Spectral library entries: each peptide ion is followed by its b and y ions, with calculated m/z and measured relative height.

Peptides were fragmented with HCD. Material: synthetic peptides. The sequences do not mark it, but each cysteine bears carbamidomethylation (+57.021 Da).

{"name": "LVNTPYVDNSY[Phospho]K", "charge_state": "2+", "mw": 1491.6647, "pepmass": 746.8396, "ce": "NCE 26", "peak_list": {"147.113": [1, "y1"], "213.160": [21, "b2"], "327.203": [16, "b3"], "390.142": [1, "y2"], "428.250": [18, "b4"], "477.174": [2, "y3"], "533.218": [26, "y8^2"], "583.742": [5, "y9^2"], "591.217": [6, "y4"], "640.763": [8, "y10^2"], "690.298": [1, "y11^2"], "706.244": [11, "y5"], "787.435": [1, "b7"], "805.313": [7, "y6"], "968.376": [7, "y7"], "1065.429": [100, "y8"], "1166.477": [13, "y9"], "1280.520": [26, "y10"], "1379.588": [1, "y11"]}}

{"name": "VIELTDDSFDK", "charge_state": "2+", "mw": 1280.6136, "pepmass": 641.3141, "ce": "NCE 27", "peak_list": {"147.113": [1, "y1"], "213.160": [38, "b2"], "262.140": [2, "y2"], "342.202": [20, "b3"], "409.208": [2, "y3"], "414.175": [2, "y7^2"], "455.286": [3, "b4"], "496.240": [6, "y4"], "535.238": [1, "y9^2"], "556.334": [1, "b5"], "591.780": [4, "y10^2"], "611.267": [7, "y5"], "726.294": [13, "y6"], "827.342": [38, "y7"], "940.426": [37, "y8"], "1069.468": [100, "y9"], "1182.552": [7, "y10"]}}

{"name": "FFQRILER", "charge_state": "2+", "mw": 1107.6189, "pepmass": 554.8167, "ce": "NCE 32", "peak_list": {"175.119": [100, "y1"], "295.144": [14, "b2"], "304.162": [12, "y2"], "407.748": [5, "y6^2"], "417.246": [14, "y3"], "530.330": [20, "y4"], "579.304": [13, "b4"], "692.388": [7, "b5"], "805.472": [17, "b6"], "934.515": [57, "b7"]}}

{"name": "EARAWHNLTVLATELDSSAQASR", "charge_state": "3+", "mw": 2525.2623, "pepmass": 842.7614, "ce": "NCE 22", "peak_list": {"489.749": [25, "b8^2"], "532.284": [25, "y5"], "589.807": [50, "b10^2"], "646.349": [100, "b11^2"], "681.867": [100, "b12^2"], "706.348": [25, "y7"], "732.391": [50, "b13^2"], "796.913": [100, "b14^2"], "821.375": [100, "y8"], "853.455": [100, "b15^2"], "910.968": [75, "b16^2"], "934.459": [75, "y9"], "954.484": [25, "b17^2"], "1063.501": [25, "y10"], "1097.548": [25, "b20^2"], "1164.549": [75, "y11"], "1235.586": [50, "y12"]}}

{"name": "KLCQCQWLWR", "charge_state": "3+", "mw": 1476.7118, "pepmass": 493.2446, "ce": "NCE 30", "peak_list": {"175.119": [29, "y1"], "237.645": [4, "y3^2"], "242.186": [8, "b2"], "265.641": [8, "b4^2"], "330.684": [1, "y4^2"], "345.657": [5, "b5^2"], "361.198": [62, "y2"], "402.217": [13, "b3"], "474.282": [100, "y3"], "502.726": [2, "b7^2"], "530.276": [21, "b4"], "660.362": [81, "y4"], "690.306": [10, "b5"], "788.420": [12, "y5"], "818.365": [19, "b6"], "1004.444": [4, "b7"]}}

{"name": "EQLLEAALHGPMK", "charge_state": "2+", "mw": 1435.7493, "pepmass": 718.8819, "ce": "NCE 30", "peak_list": {"147.113": [22, "y1"], "258.108": [92, "b2"], "278.153": [5, "y2"], "371.193": [49, "b3"], "375.206": [12, "y3"], "412.726": [1, "y8^2"], "432.228": [51, "y4"], "477.247": [2, "y9^2"], "484.277": [7, "b4"], "503.272": [12, "b9^2"], "533.789": [8, "y10^2"], "569.286": [43, "y5"], "580.309": [2, "b11^2"], "590.331": [14, "y11^2"], "613.319": [6, "b5"], "654.361": [5, "y12^2"], "682.370": [21, "y6"], "684.356": [5, "b6"], "753.408": [33, "y7"], "755.393": [7, "b7"], "824.445": [70, "y8"], "953.487": [100, "y9"], "1005.536": [3, "b9"], "1062.558": [2, "b10"], "1066.571": [74, "y10"], "1179.655": [45, "y11"], "1290.651": [1, "b12"]}}

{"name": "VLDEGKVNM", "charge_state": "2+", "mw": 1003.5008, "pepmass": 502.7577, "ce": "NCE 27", "peak_list": {"150.058": [9, "y1"], "213.160": [33, "b2"], "264.101": [3, "y2"], "328.187": [6, "b3"], "453.223": [8, "y8^2"], "457.229": [2, "b4"], "491.265": [3, "y4"], "548.286": [13, "y5"], "642.346": [4, "b6"], "677.329": [13, "y6"], "741.414": [4, "b7"], "792.356": [100, "y7"], "855.457": [3, "b8"], "905.440": [17, "y8"]}}

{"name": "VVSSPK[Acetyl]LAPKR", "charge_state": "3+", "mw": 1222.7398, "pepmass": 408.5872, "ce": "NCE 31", "peak_list": {"175.119": [11, "y1"], "199.144": [9, "b2"], "377.750": [7, "y6^2"], "400.267": [16, "y3"], "426.277": [100, "y7^2"], "469.793": [9, "y8^2"], "471.304": [23, "y4"], "513.309": [4, "y9^2"], "584.388": [34, "y5"], "754.493": [14, "y6"], "851.546": [18, "y7"], "938.578": [1, "y8"]}}

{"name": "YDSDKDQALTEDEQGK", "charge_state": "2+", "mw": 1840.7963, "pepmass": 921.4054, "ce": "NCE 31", "peak_list": {"147.113": [20, "y1"], "204.134": [70, "y2"], "279.098": [43, "b2"], "332.193": [45, "y3"], "366.130": [12, "b3"], "461.235": [45, "y4"], "481.157": [27, "b4"], "576.262": [48, "y5"], "609.251": [12, "b5"], "681.331": [30, "y12^2"], "705.305": [40, "y6"], "724.278": [45, "b6"], "738.844": [8, "y13^2"], "782.360": [43, "y14^2"], "806.353": [100, "y7"], "839.874": [15, "y15^2"], "852.337": [18, "b7"], "919.437": [60, "y8"], "923.374": [30, "b8"], "990.474": [60, "y9"], "1036.458": [27, "b9"], "1118.532": [25, "y10"], "1137.506": [10, "b10"], "1233.559": [52, "y11"], "1361.654": [8, "y12"], "1381.575": [12, "b12"], "1510.618": [8, "b13"], "1638.677": [5, "b14"]}}